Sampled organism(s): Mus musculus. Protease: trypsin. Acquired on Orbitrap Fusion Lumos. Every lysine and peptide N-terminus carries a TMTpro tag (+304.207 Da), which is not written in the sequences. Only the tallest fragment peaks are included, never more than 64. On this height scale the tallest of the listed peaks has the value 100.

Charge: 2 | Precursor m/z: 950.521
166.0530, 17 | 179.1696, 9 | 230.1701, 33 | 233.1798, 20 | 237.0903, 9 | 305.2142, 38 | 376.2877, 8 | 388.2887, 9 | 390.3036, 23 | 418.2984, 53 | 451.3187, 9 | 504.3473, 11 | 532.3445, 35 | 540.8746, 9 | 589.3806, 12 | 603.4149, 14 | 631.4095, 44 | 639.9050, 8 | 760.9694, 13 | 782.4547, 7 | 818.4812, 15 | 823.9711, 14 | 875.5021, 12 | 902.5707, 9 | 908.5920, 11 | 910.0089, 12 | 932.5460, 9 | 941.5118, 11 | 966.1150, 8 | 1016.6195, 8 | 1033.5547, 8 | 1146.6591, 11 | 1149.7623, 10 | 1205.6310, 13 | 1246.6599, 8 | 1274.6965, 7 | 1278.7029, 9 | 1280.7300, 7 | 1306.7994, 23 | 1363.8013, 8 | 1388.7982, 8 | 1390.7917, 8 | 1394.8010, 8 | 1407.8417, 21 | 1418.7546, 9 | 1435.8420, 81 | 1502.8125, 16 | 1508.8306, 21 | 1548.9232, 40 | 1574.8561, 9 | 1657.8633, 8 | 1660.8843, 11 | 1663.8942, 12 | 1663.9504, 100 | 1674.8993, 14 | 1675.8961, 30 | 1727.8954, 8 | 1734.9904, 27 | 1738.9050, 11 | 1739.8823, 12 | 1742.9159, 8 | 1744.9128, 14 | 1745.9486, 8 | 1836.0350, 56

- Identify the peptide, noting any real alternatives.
  1) LNVKNEELDAM(+15.99), 99%

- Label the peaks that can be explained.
  y1 166.0530
y2 237.0903
b1 418.2984
b2 532.3445
b3 631.4095
b5^2 589.3806
b6 1306.7994
b7 1435.8420
b8 1548.9232
b9 1663.9504
b10 1734.9904
y8-CH4SO 1205.6310
b9-NH3^2 823.9711
a1 390.3036
a2 504.3473
a3 603.4149
a7 1407.8417
precursor-H2O^2 941.5118
tag ion 305.2142

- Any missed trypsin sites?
  1, after K4.

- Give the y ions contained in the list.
  y1 and y2.

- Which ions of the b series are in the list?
  b1, b2, b3, b5, b6, b7, b8, b9 and b10.

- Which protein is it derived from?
  Myosin regulatory light chain 11 (Myl11, P97457), residues 60 to 70; number of other genes with the same peptide: 1.